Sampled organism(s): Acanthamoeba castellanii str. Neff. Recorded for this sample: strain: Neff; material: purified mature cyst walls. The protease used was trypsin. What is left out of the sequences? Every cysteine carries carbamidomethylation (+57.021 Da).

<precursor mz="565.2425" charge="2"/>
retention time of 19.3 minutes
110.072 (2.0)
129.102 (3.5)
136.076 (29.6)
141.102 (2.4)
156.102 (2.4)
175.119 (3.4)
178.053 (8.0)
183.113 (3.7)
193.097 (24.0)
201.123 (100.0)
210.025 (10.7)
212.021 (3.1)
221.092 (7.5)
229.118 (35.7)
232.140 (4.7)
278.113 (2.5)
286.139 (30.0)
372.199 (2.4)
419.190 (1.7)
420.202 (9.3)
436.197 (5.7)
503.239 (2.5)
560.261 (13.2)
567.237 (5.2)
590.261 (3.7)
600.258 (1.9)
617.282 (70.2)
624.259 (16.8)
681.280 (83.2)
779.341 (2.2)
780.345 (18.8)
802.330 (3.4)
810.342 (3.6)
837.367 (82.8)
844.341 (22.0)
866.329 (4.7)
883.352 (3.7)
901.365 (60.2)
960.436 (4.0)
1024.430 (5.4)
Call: DLGYGGMGM[Oxidation]GR - 0.50; else DLGYGGM[Oxidation]GMGR - 0.45
Organism: Acanthamoeba castellanii
Marked peaks (best match): {"y1": 175.12, "y2": 232.14, "y4": 436.20, "y5": 567.24, "y6": 624.26, "y7": 681.28, "y8": 844.34, "y9": 901.37, "b2": 229.12, "b3": 286.14, "y4-CH4SO": 372.20, "y5-CH4SO": 503.24, "y6-CH4SO": 560.26, "y7-CH4SO": 617.28, "y8-CH4SO": 780.35, "y9-CH4SO": 837.37, "a2": 201.12, "int. GY-CO": 193.10, "int. GY": 221.09, "int. GYG": 278.11, "immonium Y": 136.08}